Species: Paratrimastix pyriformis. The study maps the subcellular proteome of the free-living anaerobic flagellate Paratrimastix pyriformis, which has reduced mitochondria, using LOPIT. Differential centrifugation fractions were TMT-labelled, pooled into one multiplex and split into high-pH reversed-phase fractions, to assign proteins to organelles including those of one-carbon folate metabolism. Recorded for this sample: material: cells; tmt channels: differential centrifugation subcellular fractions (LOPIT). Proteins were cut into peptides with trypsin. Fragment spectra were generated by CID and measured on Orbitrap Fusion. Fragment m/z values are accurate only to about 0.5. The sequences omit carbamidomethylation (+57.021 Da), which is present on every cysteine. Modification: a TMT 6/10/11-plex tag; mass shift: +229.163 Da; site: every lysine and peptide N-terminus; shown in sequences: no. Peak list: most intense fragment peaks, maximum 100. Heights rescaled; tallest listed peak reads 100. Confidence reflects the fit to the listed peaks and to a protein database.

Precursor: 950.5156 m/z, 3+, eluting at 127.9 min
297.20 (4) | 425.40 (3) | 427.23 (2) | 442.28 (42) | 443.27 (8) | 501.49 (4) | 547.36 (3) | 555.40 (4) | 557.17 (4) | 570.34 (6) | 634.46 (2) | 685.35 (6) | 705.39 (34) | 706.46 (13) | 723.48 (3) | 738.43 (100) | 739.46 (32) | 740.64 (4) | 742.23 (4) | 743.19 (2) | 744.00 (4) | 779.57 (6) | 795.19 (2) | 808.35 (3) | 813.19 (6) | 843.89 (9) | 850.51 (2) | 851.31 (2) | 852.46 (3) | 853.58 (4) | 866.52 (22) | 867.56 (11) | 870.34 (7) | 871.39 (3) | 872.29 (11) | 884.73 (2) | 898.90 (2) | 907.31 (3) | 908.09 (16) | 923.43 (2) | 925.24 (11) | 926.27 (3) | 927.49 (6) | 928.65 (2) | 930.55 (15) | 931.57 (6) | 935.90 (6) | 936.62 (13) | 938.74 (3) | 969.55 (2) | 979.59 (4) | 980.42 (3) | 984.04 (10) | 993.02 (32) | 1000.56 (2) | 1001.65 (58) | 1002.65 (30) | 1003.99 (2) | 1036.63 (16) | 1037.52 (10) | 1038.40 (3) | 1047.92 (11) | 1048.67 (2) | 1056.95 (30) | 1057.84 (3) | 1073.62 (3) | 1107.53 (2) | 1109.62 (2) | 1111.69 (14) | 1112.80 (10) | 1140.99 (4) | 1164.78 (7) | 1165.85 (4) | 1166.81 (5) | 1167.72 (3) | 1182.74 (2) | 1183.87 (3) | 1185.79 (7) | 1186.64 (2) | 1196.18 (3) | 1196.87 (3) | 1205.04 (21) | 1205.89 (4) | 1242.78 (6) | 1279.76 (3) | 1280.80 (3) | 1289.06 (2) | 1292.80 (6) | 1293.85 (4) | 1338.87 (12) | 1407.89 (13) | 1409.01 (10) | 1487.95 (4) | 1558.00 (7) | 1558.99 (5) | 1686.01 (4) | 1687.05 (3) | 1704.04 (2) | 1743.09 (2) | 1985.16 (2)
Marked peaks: 442.28 is y4 | 570.34 is y5 | 738.43 is y7 | 866.52 is y8 | 979.59 is y9 | 1036.63 is y10 | 1164.78 is y12 | 1292.80 is y14 | 925.24 is y20²⁺ | 547.36 is b3 | 634.46 is b4 | 705.39 is b5 | 930.55 is b7 | 1001.65 is b8 | 1185.79 is b10 | 1242.78 is b11 | 1558.00 is b14 | 779.57 is b14²⁺ | 1686.01 is b16 | 843.89 is b16²⁺ | 872.29 is b17²⁺ | 993.02 is b20²⁺ | 1056.95 is b21²⁺ | 1205.04 is b24²⁺ | 1279.76 is b26-H2O²⁺ | 443.27 is y4 13C | 706.46 is b5 13C | 739.46 is y7 13C | 867.56 is y8 13C | 931.57 is b7 13C | 980.42 is y9 13C | 1002.65 is b8 13C | 1037.52 is y10 13C | 1165.85 is y12 13C | 1186.64 is b10 13C | 1293.85 is y14 13C | 1558.99 is b14 13C | 1687.05 is b16 13C
Peptide call: LGFSAPQAPSGPFAGAGAGLQPAQPAVR, confident, 99%
Modified residues: only the fixed ones | Calculated monoisotopic mass: 2848.5187 Da | Mass error: +2.2 ppm | Bond coverage: 16 of 27 | Species: Paratrimastix pyriformis